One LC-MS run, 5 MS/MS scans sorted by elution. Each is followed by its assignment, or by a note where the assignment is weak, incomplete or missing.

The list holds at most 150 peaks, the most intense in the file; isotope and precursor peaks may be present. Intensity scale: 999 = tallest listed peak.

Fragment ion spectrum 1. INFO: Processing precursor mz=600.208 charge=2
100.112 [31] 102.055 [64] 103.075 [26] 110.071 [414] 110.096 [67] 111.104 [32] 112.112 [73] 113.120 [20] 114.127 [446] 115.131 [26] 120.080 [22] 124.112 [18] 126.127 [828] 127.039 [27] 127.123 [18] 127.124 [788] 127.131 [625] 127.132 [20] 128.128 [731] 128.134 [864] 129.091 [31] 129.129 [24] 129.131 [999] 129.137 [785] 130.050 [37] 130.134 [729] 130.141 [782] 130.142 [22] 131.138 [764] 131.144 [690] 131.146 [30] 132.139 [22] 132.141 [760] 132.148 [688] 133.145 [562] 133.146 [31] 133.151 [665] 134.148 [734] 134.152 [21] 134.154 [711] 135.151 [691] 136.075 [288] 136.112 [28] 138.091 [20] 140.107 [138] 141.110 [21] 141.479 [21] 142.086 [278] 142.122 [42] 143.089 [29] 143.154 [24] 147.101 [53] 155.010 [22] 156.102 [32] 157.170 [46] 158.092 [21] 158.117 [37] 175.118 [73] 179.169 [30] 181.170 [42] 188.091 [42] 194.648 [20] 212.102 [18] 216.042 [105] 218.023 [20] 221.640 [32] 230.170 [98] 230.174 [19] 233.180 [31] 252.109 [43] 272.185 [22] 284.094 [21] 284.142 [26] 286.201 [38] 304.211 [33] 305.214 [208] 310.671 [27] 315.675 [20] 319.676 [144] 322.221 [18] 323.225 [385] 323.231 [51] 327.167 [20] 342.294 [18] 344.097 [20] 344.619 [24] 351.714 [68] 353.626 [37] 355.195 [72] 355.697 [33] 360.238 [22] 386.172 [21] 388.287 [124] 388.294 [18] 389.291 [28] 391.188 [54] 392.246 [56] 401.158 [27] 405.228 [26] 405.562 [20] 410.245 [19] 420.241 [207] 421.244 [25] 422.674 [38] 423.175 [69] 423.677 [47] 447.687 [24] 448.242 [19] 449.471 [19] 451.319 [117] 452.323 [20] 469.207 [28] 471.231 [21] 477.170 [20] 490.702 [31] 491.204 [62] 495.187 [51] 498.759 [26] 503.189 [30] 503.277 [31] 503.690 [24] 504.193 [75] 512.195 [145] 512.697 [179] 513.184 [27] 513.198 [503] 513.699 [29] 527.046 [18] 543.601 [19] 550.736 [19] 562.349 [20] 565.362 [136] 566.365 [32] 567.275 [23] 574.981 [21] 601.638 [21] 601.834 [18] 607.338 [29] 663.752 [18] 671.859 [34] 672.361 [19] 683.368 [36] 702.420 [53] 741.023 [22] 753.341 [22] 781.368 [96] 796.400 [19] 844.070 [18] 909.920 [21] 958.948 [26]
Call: no confident match

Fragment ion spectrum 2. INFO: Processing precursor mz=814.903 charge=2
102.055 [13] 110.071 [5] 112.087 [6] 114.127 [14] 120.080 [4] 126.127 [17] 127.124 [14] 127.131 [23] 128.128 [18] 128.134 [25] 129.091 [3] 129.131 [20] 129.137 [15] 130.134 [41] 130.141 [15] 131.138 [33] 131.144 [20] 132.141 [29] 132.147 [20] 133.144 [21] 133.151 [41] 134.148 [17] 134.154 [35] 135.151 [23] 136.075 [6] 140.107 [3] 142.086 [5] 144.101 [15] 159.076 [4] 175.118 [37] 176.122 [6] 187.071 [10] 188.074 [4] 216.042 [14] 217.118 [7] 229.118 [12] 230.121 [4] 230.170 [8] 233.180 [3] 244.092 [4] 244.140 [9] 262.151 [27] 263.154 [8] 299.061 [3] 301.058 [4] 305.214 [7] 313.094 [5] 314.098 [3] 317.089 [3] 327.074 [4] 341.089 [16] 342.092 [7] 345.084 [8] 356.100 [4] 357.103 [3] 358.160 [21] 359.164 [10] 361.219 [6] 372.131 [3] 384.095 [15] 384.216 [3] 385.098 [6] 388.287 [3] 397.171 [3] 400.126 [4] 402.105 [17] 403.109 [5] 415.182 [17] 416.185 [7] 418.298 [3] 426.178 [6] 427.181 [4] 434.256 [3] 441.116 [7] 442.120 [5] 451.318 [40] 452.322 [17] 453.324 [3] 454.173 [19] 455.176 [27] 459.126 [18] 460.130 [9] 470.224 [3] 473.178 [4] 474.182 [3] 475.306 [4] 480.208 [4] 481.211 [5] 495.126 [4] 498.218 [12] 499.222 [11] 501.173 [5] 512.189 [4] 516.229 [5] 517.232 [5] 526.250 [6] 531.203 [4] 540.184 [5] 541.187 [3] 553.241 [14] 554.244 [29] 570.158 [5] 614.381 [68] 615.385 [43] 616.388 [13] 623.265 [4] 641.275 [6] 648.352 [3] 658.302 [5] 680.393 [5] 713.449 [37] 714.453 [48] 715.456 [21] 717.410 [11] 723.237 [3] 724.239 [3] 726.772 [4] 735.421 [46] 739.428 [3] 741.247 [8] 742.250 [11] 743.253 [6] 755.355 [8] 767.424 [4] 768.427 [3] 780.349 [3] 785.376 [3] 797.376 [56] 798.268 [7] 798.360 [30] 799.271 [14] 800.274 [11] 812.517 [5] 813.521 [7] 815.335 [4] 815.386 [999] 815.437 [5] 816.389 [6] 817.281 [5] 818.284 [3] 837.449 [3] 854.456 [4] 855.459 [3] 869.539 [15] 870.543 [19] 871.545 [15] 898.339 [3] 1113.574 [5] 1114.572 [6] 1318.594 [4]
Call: unknown

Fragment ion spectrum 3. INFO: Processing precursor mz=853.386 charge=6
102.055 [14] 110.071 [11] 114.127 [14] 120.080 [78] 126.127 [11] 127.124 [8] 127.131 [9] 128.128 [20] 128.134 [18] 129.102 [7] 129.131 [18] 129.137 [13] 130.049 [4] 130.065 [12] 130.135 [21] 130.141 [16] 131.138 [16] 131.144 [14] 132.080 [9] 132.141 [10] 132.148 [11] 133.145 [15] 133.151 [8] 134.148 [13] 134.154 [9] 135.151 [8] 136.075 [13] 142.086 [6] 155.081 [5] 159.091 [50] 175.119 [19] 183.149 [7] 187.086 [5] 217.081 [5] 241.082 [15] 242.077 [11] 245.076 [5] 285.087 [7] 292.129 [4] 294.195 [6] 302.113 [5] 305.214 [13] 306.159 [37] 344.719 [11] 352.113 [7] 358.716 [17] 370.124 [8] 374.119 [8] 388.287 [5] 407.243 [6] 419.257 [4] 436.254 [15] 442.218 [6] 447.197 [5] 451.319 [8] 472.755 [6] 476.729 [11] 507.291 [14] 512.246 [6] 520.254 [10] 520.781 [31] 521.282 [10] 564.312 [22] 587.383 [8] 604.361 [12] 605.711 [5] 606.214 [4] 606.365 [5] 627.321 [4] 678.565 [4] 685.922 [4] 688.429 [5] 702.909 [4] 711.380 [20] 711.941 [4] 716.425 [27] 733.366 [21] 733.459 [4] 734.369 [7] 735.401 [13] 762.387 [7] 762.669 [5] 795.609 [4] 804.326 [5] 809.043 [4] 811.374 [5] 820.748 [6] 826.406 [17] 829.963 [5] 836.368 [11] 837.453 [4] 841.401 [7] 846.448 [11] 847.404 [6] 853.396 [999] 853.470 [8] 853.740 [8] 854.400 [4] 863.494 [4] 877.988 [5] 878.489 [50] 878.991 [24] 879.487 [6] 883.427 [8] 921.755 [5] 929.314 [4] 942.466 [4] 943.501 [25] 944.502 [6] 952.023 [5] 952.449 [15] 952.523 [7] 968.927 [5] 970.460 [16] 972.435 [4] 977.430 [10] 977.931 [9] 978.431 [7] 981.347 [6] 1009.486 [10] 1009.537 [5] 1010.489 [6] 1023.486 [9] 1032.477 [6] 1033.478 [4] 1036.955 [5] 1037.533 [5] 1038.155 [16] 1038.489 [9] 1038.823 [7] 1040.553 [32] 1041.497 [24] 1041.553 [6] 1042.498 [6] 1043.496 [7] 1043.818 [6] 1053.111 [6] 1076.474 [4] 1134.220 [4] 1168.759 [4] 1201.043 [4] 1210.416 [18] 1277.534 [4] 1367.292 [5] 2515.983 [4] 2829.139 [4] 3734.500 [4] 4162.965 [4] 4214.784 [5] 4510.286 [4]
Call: [TMTpro]-MAGFDGS[Phospho]AW[Oxidation]DEEEEEPPDHQYYNDFPGK[TMTpro]EPPLGGVVDMR
Probability correct: 0.65
Not ruled out: [TMTpro]-MAGFDGS[Phospho]AWDEEEEEPPDH[Oxidation]QYYNDFPGK[TMTpro]EPPLGGVVDMR, probability 0.20; [TMTpro]-MAGFDGS[Phospho]AWDEEEEEP[Oxidation]PDHQYYNDFPGK[TMTpro]EPPLGGVVDMR, probability 0.05; [TMTpro]-MAGFDGS[Phospho]AWDEEEEEPP[Oxidation]DHQYYNDFPGK[TMTpro]EPPLGGVVDMR, probability 0.05
The doubt is over which residue is modified.
Explained peaks for the leading candidate: 175.12: y1 +R | 306.16: y2 +M | 520.25: y4 +VD | 733.37: y7 +GGV | 846.45: y8 +L | 943.50: y9 +P | 1040.55: y10 +P | 520.78: y10++ | 829.96: y13++ +GK[TMTpro]E | 878.49: y14++ +P | 952.02: y15++ +F | 1009.54: y16++ +D | 436.25: b1 +[TMTpro]-M | 507.29: b2 +A | 564.31: b3 +G | 711.38: b4 +F | 826.41: b5 +D | 883.43: b6 +G | 952.45: b7-H3PO4 | 1023.49: b8-H3PO4 | 155.08: int. PG | 217.08: int. DE-CO | 245.08: int. DE | 292.13: int. QY | 374.12: int. DEE | 447.20: int. PPDH | 587.38: int. PGK[TMTpro] | 716.43: int. PGK[TMTpro]E | 804.33: int. PDHQYY | 102.06: imm. E | 110.07: imm. H | 120.08: imm. F | 136.08: imm. Y | 159.09: imm. W | 305.21: cleaved tag | 126.13: reporter ion | 127.12: reporter ion | 127.13: reporter ion | 128.13: reporter ion | 128.13: reporter ion | 129.13: reporter ion | 129.14: reporter ion | 130.14: reporter ion | 130.14: reporter ion | 131.14: reporter ion | 131.14: reporter ion | 132.14: reporter ion | 132.15: reporter ion | 133.15: reporter ion | 133.15: reporter ion | 134.15: reporter ion | 134.15: reporter ion | 135.15: reporter ion | 521.28: y10++ M+1 | 734.37: y7 M+1 | 878.99: y14++ M+1 | 879.49: y14++ M+2 | 944.50: y9 M+1 | 952.52: y15++ M+1 | 1041.55: y10 M+1

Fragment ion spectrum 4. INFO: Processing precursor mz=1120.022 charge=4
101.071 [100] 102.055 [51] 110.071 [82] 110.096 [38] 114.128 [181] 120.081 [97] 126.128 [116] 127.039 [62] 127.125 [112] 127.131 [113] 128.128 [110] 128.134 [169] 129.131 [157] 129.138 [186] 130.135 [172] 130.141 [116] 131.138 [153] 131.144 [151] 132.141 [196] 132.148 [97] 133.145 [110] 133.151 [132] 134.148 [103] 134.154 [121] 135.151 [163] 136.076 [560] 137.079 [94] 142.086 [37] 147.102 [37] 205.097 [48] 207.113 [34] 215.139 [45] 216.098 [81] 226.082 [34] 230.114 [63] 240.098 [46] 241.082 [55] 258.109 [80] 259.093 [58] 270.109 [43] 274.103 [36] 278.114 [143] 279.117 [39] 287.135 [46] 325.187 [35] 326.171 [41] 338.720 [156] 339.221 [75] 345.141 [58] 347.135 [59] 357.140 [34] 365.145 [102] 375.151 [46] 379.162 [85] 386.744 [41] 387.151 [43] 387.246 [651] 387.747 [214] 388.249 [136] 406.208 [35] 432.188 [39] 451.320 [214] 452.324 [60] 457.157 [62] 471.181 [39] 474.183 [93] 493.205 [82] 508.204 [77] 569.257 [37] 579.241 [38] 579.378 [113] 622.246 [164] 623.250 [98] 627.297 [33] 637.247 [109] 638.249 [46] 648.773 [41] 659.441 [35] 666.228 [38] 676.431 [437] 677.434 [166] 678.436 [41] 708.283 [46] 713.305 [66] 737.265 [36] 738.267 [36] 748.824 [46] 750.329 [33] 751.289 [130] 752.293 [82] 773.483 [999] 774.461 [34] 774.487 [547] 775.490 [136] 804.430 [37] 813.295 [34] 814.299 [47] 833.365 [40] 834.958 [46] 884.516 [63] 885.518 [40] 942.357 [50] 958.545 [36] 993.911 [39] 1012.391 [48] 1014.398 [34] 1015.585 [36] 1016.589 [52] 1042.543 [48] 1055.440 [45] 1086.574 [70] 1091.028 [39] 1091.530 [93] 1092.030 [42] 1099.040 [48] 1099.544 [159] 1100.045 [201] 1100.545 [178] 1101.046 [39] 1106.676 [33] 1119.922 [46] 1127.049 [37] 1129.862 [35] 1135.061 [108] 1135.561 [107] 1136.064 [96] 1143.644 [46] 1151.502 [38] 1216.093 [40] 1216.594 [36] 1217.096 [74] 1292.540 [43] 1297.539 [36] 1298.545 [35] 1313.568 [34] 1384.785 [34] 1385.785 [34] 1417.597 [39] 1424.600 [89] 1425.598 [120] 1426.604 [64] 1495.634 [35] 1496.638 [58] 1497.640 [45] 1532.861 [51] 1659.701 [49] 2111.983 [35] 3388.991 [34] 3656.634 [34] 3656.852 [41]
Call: no peptide assigned

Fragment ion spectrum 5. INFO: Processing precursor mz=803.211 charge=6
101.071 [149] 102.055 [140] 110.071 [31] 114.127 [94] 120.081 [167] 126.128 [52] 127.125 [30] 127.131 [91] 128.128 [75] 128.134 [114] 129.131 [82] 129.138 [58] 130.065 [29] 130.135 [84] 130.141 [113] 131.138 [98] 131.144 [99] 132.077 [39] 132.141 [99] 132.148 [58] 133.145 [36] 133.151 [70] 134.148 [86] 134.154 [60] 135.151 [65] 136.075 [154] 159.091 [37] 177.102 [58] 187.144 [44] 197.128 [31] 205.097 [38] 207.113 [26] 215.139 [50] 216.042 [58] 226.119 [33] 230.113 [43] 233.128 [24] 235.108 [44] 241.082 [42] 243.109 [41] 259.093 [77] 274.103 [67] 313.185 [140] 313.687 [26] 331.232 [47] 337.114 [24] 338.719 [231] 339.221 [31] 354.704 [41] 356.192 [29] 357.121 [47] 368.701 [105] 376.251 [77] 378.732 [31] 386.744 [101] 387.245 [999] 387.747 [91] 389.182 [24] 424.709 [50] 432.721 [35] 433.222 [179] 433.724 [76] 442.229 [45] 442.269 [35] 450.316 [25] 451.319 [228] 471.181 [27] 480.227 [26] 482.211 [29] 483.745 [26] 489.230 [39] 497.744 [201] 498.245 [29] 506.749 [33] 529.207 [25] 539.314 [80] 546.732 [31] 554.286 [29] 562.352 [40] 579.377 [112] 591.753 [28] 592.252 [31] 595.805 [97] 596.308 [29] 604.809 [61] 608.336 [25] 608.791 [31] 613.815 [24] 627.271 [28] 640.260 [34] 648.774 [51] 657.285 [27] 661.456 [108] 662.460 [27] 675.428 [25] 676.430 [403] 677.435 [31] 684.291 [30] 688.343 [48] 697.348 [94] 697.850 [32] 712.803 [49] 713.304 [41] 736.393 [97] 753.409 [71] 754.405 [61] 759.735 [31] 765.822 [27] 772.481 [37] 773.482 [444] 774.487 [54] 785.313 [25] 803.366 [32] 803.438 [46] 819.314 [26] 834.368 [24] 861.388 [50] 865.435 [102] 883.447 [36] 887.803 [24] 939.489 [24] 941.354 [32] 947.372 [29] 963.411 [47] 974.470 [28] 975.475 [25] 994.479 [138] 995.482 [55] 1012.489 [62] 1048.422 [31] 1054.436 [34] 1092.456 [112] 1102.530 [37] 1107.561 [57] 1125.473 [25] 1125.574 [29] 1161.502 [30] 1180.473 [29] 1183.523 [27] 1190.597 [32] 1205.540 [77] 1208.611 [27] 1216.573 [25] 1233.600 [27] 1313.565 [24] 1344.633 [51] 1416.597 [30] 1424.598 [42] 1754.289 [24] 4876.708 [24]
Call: [TMTpro]-AYS[Phospho]QEEITQGFEETGDTLYAPY[Phospho]STHFQLQNQPPQK[TMTpro]
Probability correct: 0.40
Not ruled out: [TMTpro]-AYS[Phospho]QEEITQGFEETGDTLY[Phospho]APYSTHFQLQNQPPQK[TMTpro], probability 0.35; [TMTpro]-AYS[Phospho]QEEITQGFEET[Phospho]GDTLYAPYSTHFQLQNQPPQK[TMTpro], probability 0.05; [TMTpro]-AYS[Phospho]QEEITQGFEETGDT[Phospho]LYAPYSTHFQLQNQPPQK[TMTpro], probability 0.05; something else, probability 0.15
The doubt is over which residue is modified.
Explained peaks for the leading candidate: 451.32: y1 +K[TMTpro] | 579.38: y2 +Q | 676.43: y3 +P | 338.72: y3++ | 773.48: y4 +P | 387.25: y4++ | 376.25: b1 +[TMTpro]-A | 539.31: b2 +Y | 834.37: b4 +S[Phospho]Q | 963.41: b5 +E | 1092.46: b6 +E | 1205.54: b7 +I | 562.35: y2-NH3 | 378.73: y4-NH3++ | 608.34: b3-H3PO4 | 736.39: b4-H3PO4 | 865.44: b5-H3PO4 | 994.48: b6-H3PO4 | 1107.56: b7-H3PO4 | 1208.61: b8-H3PO4 | 177.10: int. GF-CO | 187.14: int. IT-CO | 197.13: int. IT-H2O | 205.10: int. GF | 207.11: int. YA-CO | 215.14: int. IT | 226.12: int. QP | 230.11: int. TQ | 235.11: int. YA | 241.08: int. EE-H2O | 243.11: int. QN | 259.09: int. EE | 274.10: int. TGD | 356.19: int. LQN | 101.07: imm. Q | 102.06: imm. E | 110.07: imm. H | 120.08: imm. F | 136.08: imm. Y | 216.04: imm. Y(ph) | 126.13: reporter ion | 127.13: reporter ion | 127.13: reporter ion | 128.13: reporter ion | 128.13: reporter ion | 129.13: reporter ion | 129.14: reporter ion | 130.14: reporter ion | 130.14: reporter ion | 131.14: reporter ion | 131.14: reporter ion | 132.14: reporter ion | 132.15: reporter ion | 133.15: reporter ion | 133.15: reporter ion | 134.15: reporter ion | 134.15: reporter ion | 135.15: reporter ion | 339.22: y3++ M+1 | 387.75: y4++ M+1 | 677.44: y3 M+1 | 774.49: y4 M+1 | 995.48: b6-H3PO4 M+1

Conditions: Species: Homo sapiens. Sample conditions: strain: Panc 04.03; material: pancreatic cancer cells. The proteins were cleaved with trypsin. Acquisition details: instrument Orbitrap Exploris 480, fragmentation HCD.